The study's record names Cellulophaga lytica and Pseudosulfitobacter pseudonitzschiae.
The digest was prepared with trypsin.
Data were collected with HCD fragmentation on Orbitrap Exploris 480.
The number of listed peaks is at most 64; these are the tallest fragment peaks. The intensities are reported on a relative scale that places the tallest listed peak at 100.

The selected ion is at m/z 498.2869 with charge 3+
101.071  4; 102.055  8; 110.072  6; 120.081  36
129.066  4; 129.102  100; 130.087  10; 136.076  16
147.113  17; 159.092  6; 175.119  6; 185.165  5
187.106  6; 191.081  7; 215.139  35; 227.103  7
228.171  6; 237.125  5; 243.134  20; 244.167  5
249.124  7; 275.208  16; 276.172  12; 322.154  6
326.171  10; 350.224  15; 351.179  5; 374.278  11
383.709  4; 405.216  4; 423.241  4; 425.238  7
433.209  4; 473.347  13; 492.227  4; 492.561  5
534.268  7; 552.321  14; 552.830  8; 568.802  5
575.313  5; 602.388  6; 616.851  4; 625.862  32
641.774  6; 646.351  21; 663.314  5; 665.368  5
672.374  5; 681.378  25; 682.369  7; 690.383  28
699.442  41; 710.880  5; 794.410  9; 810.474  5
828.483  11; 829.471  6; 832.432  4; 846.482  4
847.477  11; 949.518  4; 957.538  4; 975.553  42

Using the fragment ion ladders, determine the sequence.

The precursor, m/z 498.2869 with charge state 3+, has neutral mass 1491.839 Da.

Reading the y ions from the C-terminus, with water plus a proton (19.018) as the start:
y1 147.113: +128.095 = K
y2 275.208: +128.095 = K
y3 374.278: +99.070 = V
y4 473.347: +99.069 = V
y5 602.388: +129.041 = E
y6 699.442: +97.054 = P
y7 828.483: +129.041 = E
y8 975.553: +147.070 = F
From the final y ion to the whole peptide (MH+): 517.29 = an unread stretch

b ions, from the N-terminus, starting at a proton (1.007):
b2 243.134: +242.127 = maybe E + L/I, or K + N; order not shown
b 665.368: +422.234 = an unread stretch
b 794.410: +129.042 = E

Given the precursor mass, the b ion at 243.134 and the y ion at 975.553 break bonds that are 275.17 apart: maybe F + K; order not shown

Sequence with mass gaps: [242.127 Da][275.17 Da]FEPEVVKK.

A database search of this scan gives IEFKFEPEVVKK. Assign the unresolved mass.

The gap of 242.127 is IE, calculated 242.127.
The gap of 275.17 is FK, calculated 275.163.
Whole peptide: calculated 1491.834 Da, measured 1491.839.

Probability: 99%
Ion assignments:
ion	m/z
y1	147.113
y2	275.208
y3	374.278
y4	473.347
y5	602.388
y6	699.442
y6++	350.224
y7	828.483
y8	975.553
y10++	625.862
y11++	690.383
b2	243.134
b5	665.368
b6	794.410
y1-H2O	129.102
y1-NH3	130.087
y7-H2O	810.474
y8-H2O	957.538
y10-H2O++	616.851
y11-H2O++	681.378
a2	215.139
EP internal	227.103
VK internal	228.171
FK internal	276.172
PEV internal	326.171
EFK internal	405.216
FKF internal	423.241
PEVV internal	425.238
imm(E)	102.055
imm(F)	120.081